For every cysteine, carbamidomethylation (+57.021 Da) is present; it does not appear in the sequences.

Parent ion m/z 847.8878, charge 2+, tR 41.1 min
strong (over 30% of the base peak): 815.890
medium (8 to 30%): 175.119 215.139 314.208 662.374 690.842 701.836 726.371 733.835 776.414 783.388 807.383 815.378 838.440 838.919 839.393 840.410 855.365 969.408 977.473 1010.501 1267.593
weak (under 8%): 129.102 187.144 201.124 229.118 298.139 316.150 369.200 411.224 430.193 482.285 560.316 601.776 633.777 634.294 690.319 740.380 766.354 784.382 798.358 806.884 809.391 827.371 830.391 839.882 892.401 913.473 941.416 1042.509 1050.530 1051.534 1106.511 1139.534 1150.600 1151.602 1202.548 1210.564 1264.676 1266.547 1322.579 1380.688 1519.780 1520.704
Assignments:
| m/z | ion |
|---|---|
| 175.119 | y1 |
| 369.200 | y3 |
| 482.285 | y4 |
| 726.371 | y6 |
| 840.410 | y7 |
| 977.473 | y8 |
| 1106.511 | y9 |
| 1266.547 | y10 |
| 633.777 | y10++ |
| 690.319 | y11++ |
| 733.835 | y12++ |
| 798.358 | y13++ |
| 229.118 | b2 |
| 316.150 | b3 |
| 855.365 | b7 |
| 969.408 | b8 |
| 662.374 | y6-CH4SO |
| 776.414 | y7-CH4SO |
| 913.473 | y8-CH4SO |
| 1202.548 | y10-CH4SO |
| 601.776 | y10-CH4SO++ |
| 701.836 | y12-CH4SO++ |
| 766.354 | y13-CH4SO++ |
| 298.139 | b3-H2O |
| 411.224 | b4-H2O |
| 201.124 | a2 |
| 827.371 | a7 |
| 941.416 | a8 |
| 815.890 | prec-CH4SO++ |
Call: VESLCEHNPM(+15.99)LGHR (confidence 0.99)
Modified residues: oxidation on M10
Elemental formula: C69H111N23O23S2
Monoisotopic mass: 1693.7665 Da
Precursor error: -3.2 ppm
Intensity explained: 55%
Cleavages seen: 11 of 13
Neutral mass: 1693.761 Da
Likely co-fragmented peptide: TLVIGAEPHTDEQRK [z=2] - b2 215.139, b3 314.208, y4 560.316, y8 1010.501, y12 1380.688

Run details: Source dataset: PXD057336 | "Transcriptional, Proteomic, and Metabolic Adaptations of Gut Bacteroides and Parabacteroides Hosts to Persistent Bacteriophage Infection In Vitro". Protease for the digest: trypsin. Acquired on Orbitrap Exploris 480 with HCD.